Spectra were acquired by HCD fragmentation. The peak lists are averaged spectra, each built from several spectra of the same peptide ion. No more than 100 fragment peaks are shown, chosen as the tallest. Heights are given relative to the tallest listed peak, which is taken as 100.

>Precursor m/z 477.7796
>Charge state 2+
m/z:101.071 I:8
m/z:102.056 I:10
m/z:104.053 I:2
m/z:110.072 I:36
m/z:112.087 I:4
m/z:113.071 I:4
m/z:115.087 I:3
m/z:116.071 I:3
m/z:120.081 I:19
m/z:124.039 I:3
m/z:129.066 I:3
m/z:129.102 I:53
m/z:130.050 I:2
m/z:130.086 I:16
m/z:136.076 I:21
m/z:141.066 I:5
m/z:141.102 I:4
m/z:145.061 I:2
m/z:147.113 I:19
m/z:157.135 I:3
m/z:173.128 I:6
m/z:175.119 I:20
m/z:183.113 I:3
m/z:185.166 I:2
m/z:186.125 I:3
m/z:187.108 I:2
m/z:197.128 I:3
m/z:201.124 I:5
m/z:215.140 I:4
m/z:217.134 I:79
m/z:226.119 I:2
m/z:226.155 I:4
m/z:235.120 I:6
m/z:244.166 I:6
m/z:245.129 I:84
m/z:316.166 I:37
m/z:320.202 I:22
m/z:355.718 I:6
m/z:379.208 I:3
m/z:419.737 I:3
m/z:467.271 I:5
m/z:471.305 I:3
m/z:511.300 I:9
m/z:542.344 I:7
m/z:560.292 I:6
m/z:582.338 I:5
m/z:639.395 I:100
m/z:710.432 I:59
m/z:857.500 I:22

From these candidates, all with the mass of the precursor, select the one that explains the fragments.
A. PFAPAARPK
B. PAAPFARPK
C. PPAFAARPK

Option: A; peptide: PFAPAARPK. Ion types: b and y; matched: 11 for A, 4 for B and 5 for C.

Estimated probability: 99%
Peak annotations:
147.113 y1
244.166 y2
471.305 y4
542.344 y5
639.395 y6
320.202 y6²⁺
710.432 y7
355.718 y7²⁺
857.500 y8
245.129 b2
316.166 b3
129.102 y1-H2O
130.086 y1-NH3
226.155 y2-H2O
217.134 a2
112.087 immonium R-NH3
120.081 immonium F